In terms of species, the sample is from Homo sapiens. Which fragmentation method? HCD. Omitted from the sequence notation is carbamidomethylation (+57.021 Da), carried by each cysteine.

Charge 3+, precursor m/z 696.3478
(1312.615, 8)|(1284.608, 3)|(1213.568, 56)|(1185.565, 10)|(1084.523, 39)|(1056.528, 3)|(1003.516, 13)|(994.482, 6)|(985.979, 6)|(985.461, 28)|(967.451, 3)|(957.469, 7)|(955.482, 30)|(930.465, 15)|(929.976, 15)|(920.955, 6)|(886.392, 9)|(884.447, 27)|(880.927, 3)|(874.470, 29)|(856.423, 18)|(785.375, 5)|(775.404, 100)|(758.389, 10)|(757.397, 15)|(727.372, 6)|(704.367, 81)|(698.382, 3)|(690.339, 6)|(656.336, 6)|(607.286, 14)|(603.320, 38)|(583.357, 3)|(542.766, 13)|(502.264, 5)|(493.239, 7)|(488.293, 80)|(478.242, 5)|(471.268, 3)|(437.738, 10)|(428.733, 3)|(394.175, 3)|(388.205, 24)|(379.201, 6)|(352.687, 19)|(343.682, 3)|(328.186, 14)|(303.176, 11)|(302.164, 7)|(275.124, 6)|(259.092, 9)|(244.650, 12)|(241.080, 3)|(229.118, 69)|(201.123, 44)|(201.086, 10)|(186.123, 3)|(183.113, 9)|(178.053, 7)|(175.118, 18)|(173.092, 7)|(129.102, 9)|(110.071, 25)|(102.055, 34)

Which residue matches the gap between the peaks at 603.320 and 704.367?
The gap comes to 101.047. The residue that fits is threonine (T), residue mass 101.048.

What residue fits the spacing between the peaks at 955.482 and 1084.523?
Peak-to-peak difference 129.041; matches glutamate (E), residue mass 129.043.

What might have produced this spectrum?
  VEVVRDGEAEEVATN[+0.9840]GKQR 0.99

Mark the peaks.
102.055 → imm E
173.092 → int AT
175.118 → y1
186.123 → int GK
201.086 → int EA
201.123 → a2
229.118 → b2
241.080 → int EE-H2O
244.650 → y4++
259.092 → int EE
302.164 → y5++
303.176 → y2
328.186 → b3
343.682 → y6-H2O++
352.687 → y6++
379.201 → y7-H2O++
388.205 → y7++
428.733 → y8-H2O++
437.738 → y8++
471.268 → y4-NH3
478.242 → b9++
488.293 → y4
502.264 → y9++
542.766 → b10++
583.357 → b5
603.320 → y5
607.286 → b11++
690.339 → parent-H2O+++
698.382 → b6
704.367 → y6
757.397 → y7-H2O
775.404 → y7
874.470 → y8
884.447 → b8
920.955 → y17-H2O++
955.482 → b9
985.979 → y18-NH3++
994.482 → y18++
1003.516 → y9
1056.528 → a10
1084.523 → b10
1185.565 → a11
1213.568 → b11

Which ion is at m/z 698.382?
The peak at m/z 698.382 is b6: the first 6 residues (VEVVRD), charge 1+.